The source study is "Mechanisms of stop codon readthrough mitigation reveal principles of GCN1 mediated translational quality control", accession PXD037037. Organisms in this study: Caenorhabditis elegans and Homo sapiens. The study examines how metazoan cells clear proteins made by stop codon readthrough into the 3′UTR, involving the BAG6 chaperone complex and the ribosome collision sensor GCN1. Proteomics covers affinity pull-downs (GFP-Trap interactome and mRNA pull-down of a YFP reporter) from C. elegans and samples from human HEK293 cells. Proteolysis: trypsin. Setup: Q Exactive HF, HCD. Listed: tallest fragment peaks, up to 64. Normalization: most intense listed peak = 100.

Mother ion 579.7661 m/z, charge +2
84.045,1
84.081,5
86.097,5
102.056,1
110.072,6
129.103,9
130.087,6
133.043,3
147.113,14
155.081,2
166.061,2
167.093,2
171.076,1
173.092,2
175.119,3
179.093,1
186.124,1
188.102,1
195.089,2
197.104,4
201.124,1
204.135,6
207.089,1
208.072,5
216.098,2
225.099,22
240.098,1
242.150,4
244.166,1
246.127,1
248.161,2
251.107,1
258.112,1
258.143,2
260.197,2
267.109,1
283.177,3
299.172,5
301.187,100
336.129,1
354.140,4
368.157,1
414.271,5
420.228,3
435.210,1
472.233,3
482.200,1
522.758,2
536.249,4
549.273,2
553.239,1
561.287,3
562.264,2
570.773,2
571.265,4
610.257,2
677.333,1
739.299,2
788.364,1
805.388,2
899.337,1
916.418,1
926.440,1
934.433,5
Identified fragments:
84.05  E-H2O immonium
84.08  K-NH3 immonium
86.10  L/I immonium
102.06  E immonium
110.07  H immonium
129.10  y1-H2O
130.09  y1-NH3
133.04  C(cam) immonium
147.11  y1
197.10  a2
207.09  b2-H2O
225.10  b2
260.20  y2
336.13  b3-H2O
354.14  b3
420.23  y3
482.20  b4
536.25  y8(2+)
549.27  y4
610.26  b5
677.33  y5
739.30  b6
788.36  y6-NH3
805.39  y6
899.34  b7
916.42  y7-H2O
934.43  y7
Potential peptides:
  SHEQQEC[Carbamidomethyl]IK	secure
Chemical formula: C46H75N15O18S
Calculated monoisotopic mass: 1157.5135 Da
Explained intensity: 38%
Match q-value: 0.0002
From protein: Cuticle collagen 39 (col-39, Q09455)
Neutral mass: 1157.518 Da
Residues whose order the peaks leave open: none